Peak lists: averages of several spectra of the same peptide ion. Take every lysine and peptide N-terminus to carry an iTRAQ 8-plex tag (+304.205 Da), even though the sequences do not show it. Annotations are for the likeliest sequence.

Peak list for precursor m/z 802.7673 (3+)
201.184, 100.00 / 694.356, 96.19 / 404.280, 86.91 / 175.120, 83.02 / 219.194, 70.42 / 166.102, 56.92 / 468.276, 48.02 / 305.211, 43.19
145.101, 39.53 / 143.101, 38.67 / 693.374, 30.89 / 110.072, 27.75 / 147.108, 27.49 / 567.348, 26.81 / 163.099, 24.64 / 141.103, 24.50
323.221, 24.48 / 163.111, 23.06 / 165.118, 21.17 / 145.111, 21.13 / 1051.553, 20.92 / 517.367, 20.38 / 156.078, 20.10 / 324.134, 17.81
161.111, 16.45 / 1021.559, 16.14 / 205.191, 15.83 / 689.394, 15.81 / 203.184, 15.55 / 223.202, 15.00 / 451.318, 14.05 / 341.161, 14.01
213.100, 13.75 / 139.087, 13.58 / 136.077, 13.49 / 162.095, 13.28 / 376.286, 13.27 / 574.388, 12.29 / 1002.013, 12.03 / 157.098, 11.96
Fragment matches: y1 = 175.12 | whole tag = 305.21 | a1 = 376.29 | b1 = 404.28 | b2 = 517.37 | b3 = 574.39 | y10²⁺ = 693.37 | y6 = 694.36 | y16²⁺ = 1002.01 | b7 = 1021.56
Assignment: VLGANFDGSKN(deam)GVFTDR
ID confidence: 90%
Modified residues: deamidation on N11; Chemical formula: C92[13C]14H168N28[15N]2O33; Intensity explained: 34%; Bond coverage: 6 of 16

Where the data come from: Sample from Escherichia coli. Peptides were fragmented with HCD.